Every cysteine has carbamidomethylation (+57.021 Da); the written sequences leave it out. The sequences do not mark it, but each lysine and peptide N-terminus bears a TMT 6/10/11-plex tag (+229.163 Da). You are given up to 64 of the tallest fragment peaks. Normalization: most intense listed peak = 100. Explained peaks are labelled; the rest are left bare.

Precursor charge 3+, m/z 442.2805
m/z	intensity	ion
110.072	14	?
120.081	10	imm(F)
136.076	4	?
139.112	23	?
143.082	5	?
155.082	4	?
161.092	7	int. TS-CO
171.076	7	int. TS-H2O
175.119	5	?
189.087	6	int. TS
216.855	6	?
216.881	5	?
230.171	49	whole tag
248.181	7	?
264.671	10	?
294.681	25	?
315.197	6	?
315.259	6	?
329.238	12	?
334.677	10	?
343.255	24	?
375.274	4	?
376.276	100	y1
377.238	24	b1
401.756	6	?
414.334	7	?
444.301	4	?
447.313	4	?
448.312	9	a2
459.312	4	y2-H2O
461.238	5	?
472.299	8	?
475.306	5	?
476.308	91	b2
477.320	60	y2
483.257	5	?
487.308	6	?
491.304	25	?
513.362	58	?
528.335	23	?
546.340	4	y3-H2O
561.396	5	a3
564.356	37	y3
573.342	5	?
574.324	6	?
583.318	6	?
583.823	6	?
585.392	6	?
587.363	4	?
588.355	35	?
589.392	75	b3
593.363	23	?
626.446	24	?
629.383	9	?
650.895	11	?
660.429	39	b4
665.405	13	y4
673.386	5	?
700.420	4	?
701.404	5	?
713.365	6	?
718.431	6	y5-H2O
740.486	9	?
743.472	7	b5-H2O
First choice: FVIATSTK, 0.99
Mods: only the fixed ones
Chemical formula: C56[13C]8H107N11[15N]2O16
Theoretical neutral mass: 1323.8168 Da
Matched intensity: 53%
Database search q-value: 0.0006
Neutral mass: 1323.820 Da
Residues whose order the peaks leave open: none

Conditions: Organism(s): Rattus norvegicus. Sample details: material: adenohypophysis; multiplexed conditions: negative control and GnRH (gonadorelin) treated. Digested with trypsin. The mass spectrometer used was Q Exactive HF, with HCD as the fragmentation method.